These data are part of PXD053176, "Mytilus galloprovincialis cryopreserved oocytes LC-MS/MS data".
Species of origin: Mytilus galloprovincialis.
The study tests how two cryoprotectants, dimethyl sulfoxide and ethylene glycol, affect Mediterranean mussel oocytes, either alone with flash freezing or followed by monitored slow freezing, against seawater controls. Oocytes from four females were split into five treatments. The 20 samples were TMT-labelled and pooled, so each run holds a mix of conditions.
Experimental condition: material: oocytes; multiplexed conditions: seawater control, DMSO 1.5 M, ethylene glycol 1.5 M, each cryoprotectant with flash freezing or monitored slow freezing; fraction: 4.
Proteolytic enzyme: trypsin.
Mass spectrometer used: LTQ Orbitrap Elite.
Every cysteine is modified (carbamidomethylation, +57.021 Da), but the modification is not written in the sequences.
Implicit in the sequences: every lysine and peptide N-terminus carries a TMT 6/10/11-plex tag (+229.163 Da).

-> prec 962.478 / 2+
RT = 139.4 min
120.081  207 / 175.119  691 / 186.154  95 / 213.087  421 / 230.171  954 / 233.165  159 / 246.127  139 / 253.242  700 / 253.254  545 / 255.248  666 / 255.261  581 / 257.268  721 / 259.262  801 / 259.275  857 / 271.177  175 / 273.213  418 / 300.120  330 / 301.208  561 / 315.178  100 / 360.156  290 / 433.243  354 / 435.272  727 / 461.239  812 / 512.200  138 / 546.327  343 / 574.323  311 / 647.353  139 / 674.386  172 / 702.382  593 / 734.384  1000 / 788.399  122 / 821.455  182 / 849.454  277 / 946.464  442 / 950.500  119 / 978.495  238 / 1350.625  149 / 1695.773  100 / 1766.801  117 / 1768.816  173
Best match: ACIQFEPDSPDFIR
Probability: 0.99
Competing matches: nothing close
Theoretical neutral mass: 1922.9399 Da; Intensity explained: 63%; Cleavages seen: 10 of 13; Protein: Small subunit ribosomal protein S22 (MGAL_10B065374, A0A8B6G750); Organism: Mytilus galloprovincialis; Neutral mass: 1922.941 Da; Stretches of unproven order: P7-D8, P10-D11, F12-I13
Annotated peaks:
mz,ion
175.119,y1
435.272,y3
647.353,y5
734.384,y6
946.464,y8
1350.625,y11
301.208,b1
461.239,b2
574.323,b3
702.382,b4
849.454,b5
978.495,b6
271.177,y2-NH3
273.213,a1
433.243,a2
546.327,a3
674.386,a4
821.455,a5
950.500,a6
213.087,PD internal
300.120,PDS internal
360.156,PDF internal
512.200,PDSPD internal
120.081,imm F
230.171,whole tag